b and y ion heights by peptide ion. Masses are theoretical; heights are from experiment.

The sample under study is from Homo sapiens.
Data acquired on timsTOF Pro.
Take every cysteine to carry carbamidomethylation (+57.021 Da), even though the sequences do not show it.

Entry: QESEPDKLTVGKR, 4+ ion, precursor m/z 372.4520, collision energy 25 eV
360.235 / 698 y3
401.269 / 62 y7 2+
459.304 / 431 y4
507.309 / 999 y9 2+
560.352 / 410 y5
673.436 / 363 y6
801.531 / 595 y7
916.557 / 342 y8

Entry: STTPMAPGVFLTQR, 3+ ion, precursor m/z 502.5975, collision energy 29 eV
387.187 / 421 b4
404.225 / 999 y3
459.264 / 824 y8 2+
517.309 / 552 y4
659.353 / 675 y12 2+
664.378 / 806 y5
763.446 / 885 y6
820.468 / 701 y7
917.520 / 377 y8

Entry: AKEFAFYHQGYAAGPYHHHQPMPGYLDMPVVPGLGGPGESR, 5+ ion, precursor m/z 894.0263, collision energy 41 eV
330.159 / 268 y7 2+
415.212 / 117 y9 2+
463.738 / 984 y10 2+
513.272 / 517 y11 2+
545.268 / 531 y5
547.287 / 297 b5
602.289 / 370 y6
659.311 / 595 y7
694.356 / 161 b6
772.395 / 351 y8
829.416 / 390 y9
857.419 / 478 b7
926.469 / 999 y10
994.478 / 156 b8
1025.537 / 521 y11
1038.479 / 292 b18 2+
1107.009 / 434 b19 2+
1122.537 / 122 b9
1124.606 / 205 y12
1127.553 / 297 y22 2+
1171.038 / 190 b20 2+
1221.659 / 312 y13
1500.195 / 473 b26 2+